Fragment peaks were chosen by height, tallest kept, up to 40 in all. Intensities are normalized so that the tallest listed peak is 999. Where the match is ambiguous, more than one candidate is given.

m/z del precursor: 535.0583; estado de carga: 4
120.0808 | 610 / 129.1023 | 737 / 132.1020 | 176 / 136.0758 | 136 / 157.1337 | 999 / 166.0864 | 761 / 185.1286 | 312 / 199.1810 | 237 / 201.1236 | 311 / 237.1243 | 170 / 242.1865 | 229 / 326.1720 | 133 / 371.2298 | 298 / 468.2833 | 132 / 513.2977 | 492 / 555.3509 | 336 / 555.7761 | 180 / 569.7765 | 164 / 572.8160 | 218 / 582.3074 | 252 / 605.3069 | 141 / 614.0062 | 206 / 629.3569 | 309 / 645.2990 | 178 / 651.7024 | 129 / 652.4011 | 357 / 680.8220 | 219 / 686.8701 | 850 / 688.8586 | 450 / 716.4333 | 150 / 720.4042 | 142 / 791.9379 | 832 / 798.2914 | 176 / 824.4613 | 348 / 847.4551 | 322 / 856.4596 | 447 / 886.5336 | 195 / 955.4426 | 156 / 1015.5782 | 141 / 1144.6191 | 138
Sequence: AIIKEPIDIEEGIKKEQAL - almost certain
Monoisotopic mass: 2136.2042 Da
Precursor mass error: -0.0 ppm
Cleavages seen: 12 of 18
Source protein: Succinate--CoA ligase [ADP-forming] subunit beta, mitochondrial (SUCLA2, Q9P2R7)
Location: 202-220
Organism: Homo sapiens
Observed mass: 2136.204 Da
Cleavage: one end was not made by the enzyme
Residues whose order the peaks leave open: A1-I2, G12-I13, K14-A18
Fragment matches:
157.1337  a2
686.8701  y12(2+)
791.9379  y14(2+)
856.4596  y15(2+)
652.4011  b6
555.3509  b5
847.4551  y15-H2O(2+)
185.1286  b2
629.3569  y11(2+)
371.2298  int IKE
242.1865  int IK
572.8160  y10(2+)
614.0062  y16(3+)
886.5336  y8
132.1020  y1
716.4333  y6
1015.5782  y9
1144.6191  y10
326.1720  int PID
468.2833  int IKEP
651.7024  y17(3+)

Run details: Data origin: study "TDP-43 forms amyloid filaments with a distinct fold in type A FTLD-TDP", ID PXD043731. Taxon: Homo sapiens. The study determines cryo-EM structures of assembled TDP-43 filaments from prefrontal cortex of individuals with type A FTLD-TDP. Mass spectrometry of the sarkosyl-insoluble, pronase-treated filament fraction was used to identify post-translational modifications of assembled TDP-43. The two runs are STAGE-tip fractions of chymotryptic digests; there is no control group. Enzymatic digestion was performed using chymotrypsin. The spectra come from Orbitrap Eclipse, and fragmentation was by HCD.